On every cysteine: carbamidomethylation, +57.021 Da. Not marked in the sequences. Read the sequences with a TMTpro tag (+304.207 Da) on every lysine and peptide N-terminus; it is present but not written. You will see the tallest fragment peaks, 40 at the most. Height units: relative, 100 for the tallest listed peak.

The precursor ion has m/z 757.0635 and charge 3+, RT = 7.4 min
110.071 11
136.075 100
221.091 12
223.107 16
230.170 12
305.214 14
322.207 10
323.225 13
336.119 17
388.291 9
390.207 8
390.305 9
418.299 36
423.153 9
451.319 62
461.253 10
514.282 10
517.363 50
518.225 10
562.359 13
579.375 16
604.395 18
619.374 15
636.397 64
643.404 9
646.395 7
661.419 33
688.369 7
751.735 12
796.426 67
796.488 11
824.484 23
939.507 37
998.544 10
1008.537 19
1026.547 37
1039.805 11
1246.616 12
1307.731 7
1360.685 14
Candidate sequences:
1. LVSGYDSYGNICGQK [very strong, 99%]
PTMs: only the fixed ones; Chemical formula: C87[13C]14H159N21[15N]4O31S; Bonds covered: 13 of 14
Annotated peaks:
451.319	y1 +K
579.375	y2 +Q
636.397	y3 +G
796.426	y4 +C
418.299	b1 +L
517.363	b2 +V
604.395	b3 +S
661.419	b4 +G
824.484	b5 +Y
939.507	b6 +D
1026.547	b7 +S
1246.616	b9 +YG
1360.685	b10 +N
562.359	y2-NH3
619.374	y3-NH3
390.207	y4-NH3²⁺
643.404	b4-H2O
1008.537	b7-H2O
390.305	a1
796.488	a5
998.544	a7
221.091	GY internal
336.119	GYD internal
423.153	SGYD internal
136.075	imm Y
305.214	whole tag

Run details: Sample species: Homo sapiens. The protease used was trypsin. Peptides were fragmented with HCD and the spectra were recorded on Orbitrap Astral.